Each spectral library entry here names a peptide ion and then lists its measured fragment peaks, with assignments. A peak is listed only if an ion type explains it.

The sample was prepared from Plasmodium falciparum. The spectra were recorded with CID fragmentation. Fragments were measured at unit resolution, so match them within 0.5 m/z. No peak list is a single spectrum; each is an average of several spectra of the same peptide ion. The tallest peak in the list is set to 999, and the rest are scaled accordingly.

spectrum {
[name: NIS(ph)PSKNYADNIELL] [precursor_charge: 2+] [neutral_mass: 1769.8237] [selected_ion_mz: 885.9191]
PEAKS
699.47 <122> "y6-NH3 or b12^2", 723.55 <101> "b7-H3PO4 or y13-H3PO4^2", 764.10 <526> "b13^2"
771.67 <476> "b14-H3PO4^2", 820.54 <999> "b14^2", 836.96 <224> "p-H3PO4^2"
984.51 <139> "b8", 985.53 <94> "b8 M+1", 1055.47 <142> "b9"
1064.69 <98> "y9", 1170.59 <144> "b10", 1397.67 <217> "b12"
1398.62 <108> "b12 M+1"
}
Assignment confidence: 0.85
Next best: NISPS(ph)KNYADNIELL (0.10)

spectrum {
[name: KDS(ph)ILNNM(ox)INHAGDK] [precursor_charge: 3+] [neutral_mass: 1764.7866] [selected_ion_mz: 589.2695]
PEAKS
390.27 <110> "y4", 426.15 <76> "b4-H3PO4", 506.83 <95> "b8^2"
524.08 <148> "b4", 527.30 <121> "y5", 565.39 <60> "y10^2"
622.08 <296> "y11^2", 641.28 <293> "y6", 642.35 <92> "y6 M+1"
678.39 <278> "y12^2", 704.15 <155> "b13-H3PO4^2", 712.91 <294> "y13-H3PO4^2"
761.70 <526> "y13^2 or b14-H3PO4^2", 770.62 <999> "y14-H3PO4^2", 819.52 <223> "y14^2"
}
Assignment confidence: 0.99